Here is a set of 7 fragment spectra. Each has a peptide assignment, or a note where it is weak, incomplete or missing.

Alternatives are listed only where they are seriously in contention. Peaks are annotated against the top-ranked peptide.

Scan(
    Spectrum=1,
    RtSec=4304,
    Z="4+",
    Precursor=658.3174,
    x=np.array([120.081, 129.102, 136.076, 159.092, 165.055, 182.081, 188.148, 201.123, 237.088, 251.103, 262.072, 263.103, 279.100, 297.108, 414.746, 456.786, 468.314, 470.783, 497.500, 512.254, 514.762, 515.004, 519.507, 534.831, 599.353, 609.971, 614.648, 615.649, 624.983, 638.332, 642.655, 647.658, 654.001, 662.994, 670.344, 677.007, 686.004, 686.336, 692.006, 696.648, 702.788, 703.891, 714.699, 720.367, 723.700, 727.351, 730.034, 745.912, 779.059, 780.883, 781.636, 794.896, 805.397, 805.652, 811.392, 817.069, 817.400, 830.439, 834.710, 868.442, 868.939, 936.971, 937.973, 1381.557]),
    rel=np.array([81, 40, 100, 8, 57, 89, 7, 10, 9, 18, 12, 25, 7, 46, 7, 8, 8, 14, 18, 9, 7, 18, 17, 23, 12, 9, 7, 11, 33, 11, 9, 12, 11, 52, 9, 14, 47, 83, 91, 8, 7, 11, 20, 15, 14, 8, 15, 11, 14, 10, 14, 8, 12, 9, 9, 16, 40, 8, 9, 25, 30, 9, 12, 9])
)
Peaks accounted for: Imm-F at 120.08, Imm-Y at 136.08, y1+ at 182.08, internal SI at 201.12, internal FD at 263.10, y2-H2O+ at 279.10, y2+ at 297.11, b8++ at 470.78, b4-NH3+ at 512.25, b9++ at 534.83, b10++ at 599.35, b15+++ at 624.98, b16+++ at 662.99, b17+++ at 692.01, b20+++ at 817.07, b20+++ M+1 at 817.40, b14++ at 868.44, b14++ M+1 at 868.94, b15++ at 936.97
Match: DERKGKLLKEDEYMHNSIFDY [fairly confident, 90%]

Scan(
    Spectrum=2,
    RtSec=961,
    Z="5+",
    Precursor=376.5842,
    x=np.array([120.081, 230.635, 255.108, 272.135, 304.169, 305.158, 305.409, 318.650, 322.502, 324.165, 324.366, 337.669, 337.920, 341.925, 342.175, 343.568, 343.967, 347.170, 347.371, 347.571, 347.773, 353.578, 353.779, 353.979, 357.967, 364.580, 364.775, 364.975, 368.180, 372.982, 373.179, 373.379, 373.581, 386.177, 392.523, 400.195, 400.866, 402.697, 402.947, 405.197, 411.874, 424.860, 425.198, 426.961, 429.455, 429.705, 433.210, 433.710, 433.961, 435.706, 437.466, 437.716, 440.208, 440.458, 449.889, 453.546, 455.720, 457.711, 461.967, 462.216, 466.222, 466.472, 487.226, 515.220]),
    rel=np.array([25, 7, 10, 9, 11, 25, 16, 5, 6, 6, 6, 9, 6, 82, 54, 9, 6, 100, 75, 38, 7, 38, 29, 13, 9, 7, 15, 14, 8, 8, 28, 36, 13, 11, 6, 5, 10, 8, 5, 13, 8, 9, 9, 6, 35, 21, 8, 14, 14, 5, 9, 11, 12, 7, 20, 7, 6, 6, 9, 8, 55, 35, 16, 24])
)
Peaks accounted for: Imm-F at 120.08, b2-NH3+ at 255.11, b2+ at 272.14, y4++ at 304.17, y2-NH3+ at 305.16, y7+++ at 322.50, y13^5 at 353.58, y13^5 M+1 at 353.78, y13^5 M+2 at 353.98, precursor-H2O^5 at 372.98, precursor-NH3^5 at 373.18, precursor-NH3^5 M+1 at 373.38, precursor-NH3^5 M+2 at 373.58, b3+ at 386.18, y6++ at 405.20, b10+++ at 424.86, b10+++ M+1 at 425.20, b7++ at 457.71, a4+ at 487.23, b4+ at 515.22
Match: DRNENRERSDRERF [fairly confident, 90%]

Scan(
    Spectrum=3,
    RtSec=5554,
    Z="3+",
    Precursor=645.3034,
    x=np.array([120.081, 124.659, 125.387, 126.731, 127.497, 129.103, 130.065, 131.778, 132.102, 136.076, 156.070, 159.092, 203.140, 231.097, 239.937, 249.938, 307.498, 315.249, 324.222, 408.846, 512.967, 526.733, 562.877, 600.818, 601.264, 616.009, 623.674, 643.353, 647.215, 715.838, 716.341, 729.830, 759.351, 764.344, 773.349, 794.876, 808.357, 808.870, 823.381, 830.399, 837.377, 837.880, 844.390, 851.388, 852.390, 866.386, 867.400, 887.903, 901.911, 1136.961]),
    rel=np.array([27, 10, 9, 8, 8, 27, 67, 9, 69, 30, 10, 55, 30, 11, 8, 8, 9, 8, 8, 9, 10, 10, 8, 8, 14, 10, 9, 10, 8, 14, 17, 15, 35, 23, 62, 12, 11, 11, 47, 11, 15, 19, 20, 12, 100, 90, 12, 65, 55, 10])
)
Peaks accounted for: y1+ at 132.10, Imm-W at 159.09, y2+ at 203.14, b9++ at 601.26, b12++ at 729.83, b13-H2O++ at 764.34, b13++ at 773.35, b14++ at 866.39, b15++ at 901.91
Match: DC(cam)NRSEPWRVSASWAL [fairly confident, 90%]

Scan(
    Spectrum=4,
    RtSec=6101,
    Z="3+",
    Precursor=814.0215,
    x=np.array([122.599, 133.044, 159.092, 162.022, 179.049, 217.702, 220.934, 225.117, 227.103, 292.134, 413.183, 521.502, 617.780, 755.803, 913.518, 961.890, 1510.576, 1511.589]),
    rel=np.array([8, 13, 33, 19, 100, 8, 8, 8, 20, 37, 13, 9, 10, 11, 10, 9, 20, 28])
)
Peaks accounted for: Imm-C(cam) at 133.04, Imm-W at 159.09, y1+ at 179.05, internal PE at 227.10, y2+ at 292.13, internal PEW at 413.18, b14++ at 755.80, b17++ at 961.89, b14+ at 1510.58, b14+ M+1 at 1511.59
Match: DAGGFC(cam)QRC(cam)GSGEQPEWILLC(cam) [tentative, 60%] or anything else [tentative, 40%]

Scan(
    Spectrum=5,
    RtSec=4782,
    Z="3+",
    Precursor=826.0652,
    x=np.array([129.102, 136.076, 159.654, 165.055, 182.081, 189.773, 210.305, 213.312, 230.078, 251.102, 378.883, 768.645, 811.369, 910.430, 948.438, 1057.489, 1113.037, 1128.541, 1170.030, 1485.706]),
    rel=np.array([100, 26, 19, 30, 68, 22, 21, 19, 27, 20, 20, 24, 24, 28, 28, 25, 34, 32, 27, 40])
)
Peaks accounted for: Imm-Y at 136.08, y1+ at 182.08, b2+ at 230.08, y7+ at 811.37, y8+ at 910.43, y9+ at 1057.49, y10+ at 1128.54, y14+ at 1485.71
Match: DNTGNVYVKGATQAFVRSGEEAY [fairly confident, 90%]

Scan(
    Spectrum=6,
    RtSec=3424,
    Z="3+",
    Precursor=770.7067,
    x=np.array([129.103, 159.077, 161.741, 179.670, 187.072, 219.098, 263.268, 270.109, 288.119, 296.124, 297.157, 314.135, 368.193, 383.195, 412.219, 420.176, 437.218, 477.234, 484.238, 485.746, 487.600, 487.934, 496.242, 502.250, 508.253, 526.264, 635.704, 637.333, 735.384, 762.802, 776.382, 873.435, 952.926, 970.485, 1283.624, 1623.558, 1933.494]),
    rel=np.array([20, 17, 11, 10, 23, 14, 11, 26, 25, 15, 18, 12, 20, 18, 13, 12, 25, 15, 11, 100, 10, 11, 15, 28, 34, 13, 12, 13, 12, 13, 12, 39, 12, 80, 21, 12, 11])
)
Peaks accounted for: a2+ at 159.08, b2+ at 187.07, y2+ at 219.10, b3-H2O+ at 270.11, b3+ at 288.12, internal PSE-H2O at 296.12, internal PAQ at 297.16, internal PSE at 314.14, internal PAQA at 368.19, b4-H2O+ at 383.20, y8++ at 437.22, y9-NH3++ at 477.23, b5-H2O+ at 484.24, y9++ at 485.75, internal PPSVD at 496.24, b5+ at 502.25, internal PAQASA at 526.26, y7+ at 776.38, y8+ at 873.44, y9+ at 970.49, y12+ at 1283.62
Match: DATLTPAQASAPSEPPSVDKQAE [fairly confident, 90%]

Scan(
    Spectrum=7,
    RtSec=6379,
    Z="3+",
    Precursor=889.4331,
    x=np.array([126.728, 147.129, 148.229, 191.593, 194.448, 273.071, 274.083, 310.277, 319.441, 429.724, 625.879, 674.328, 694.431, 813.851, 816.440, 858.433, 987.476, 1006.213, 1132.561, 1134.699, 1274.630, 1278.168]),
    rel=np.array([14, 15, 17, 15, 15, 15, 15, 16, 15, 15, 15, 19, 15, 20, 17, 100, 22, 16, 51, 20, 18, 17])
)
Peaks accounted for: y8++ at 429.72, y8+ at 858.43, y9+ at 987.48, b10+ at 1132.56, y12+ at 1274.63
Match: DFLQGRMLGNPYSSLEPGMGPLMR [tentative, 60%] or anything else [tentative, 40%]

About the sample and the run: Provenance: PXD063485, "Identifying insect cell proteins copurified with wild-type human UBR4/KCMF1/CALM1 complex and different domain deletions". The origin of the sample is Trichoplusia ni. Conditions of this sample: strain: High Five cells; material: purified recombinant human UBR4/KCMF1/CALM1 complex with copurified insect proteins; extract: HisTrap affinity and size-exclusion purification. Proteins were subjected to digestion with Asp-N. Acquired on Orbitrap Exploris 480 with HCD.